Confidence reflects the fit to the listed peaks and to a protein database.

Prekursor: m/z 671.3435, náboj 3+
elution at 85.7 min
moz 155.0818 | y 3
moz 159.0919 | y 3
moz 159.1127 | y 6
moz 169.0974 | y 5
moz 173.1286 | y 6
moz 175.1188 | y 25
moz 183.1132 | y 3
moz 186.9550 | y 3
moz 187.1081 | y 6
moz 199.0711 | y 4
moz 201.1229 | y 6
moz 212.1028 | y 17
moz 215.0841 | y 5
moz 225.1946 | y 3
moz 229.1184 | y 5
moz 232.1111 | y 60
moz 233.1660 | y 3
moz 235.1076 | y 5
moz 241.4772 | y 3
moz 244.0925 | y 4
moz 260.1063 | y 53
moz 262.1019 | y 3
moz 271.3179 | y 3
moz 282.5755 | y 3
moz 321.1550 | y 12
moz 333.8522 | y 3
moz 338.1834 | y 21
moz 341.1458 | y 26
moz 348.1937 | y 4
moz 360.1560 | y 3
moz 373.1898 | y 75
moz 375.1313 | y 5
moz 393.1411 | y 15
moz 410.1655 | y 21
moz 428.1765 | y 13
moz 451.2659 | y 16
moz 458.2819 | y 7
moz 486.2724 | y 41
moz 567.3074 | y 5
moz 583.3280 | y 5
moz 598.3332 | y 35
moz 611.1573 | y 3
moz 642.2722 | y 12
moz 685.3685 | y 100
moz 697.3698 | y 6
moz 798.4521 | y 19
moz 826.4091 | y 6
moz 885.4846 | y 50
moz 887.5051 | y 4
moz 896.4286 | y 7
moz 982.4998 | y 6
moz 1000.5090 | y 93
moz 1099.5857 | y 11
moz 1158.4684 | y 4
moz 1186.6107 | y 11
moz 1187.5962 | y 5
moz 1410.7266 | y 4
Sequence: C[+57.0215]VLLPNESVDSLSFLYR
Est. probability: 99%
Modified residues: carbamidomethylation on C1
Precursor error: +0.1 ppm
Matched intensity: 87%
Backbone bonds with an ion: 15 of 16
Order not shown by the fragments: C1-V2
Annotated peaks:
  175.1188 y1
  338.1834 y2
  451.2659 y3
  598.3332 y4
  685.3685 y5
  798.4521 y6
  885.4846 y7
  1000.5090 y8
  1099.5857 y9
  1186.6107 y10
  260.1063 b2
  373.1898 b3
  486.2724 b4
  583.3280 b5
  697.3698 b6
  826.4091 b7
  321.1550 y2-NH3
  982.4998 y8-H2O
  896.4286 b8-NH3
  232.1111 a2
  458.2819 a4
  159.1127 int SV-CO
  169.0974 int SV-H2O
  173.1286 int SL-CO
  183.1132 int SL-H2O
  187.1081 int SV
  201.1229 int SL
  212.1028 int PN
  235.1076 int SF
  244.0925 int NE
  341.1458 int PNE
  348.1937 int LSF
  428.1765 int PNES
  642.2722 int PNESVD

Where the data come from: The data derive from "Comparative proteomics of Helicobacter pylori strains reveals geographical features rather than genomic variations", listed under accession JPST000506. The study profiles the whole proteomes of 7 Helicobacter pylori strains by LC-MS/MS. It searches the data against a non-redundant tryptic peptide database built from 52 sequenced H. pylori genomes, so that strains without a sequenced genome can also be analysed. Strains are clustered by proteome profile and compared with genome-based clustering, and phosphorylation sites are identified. Recorded for this sample: organism: Helicobacter pylori. Cleaved with trypsin.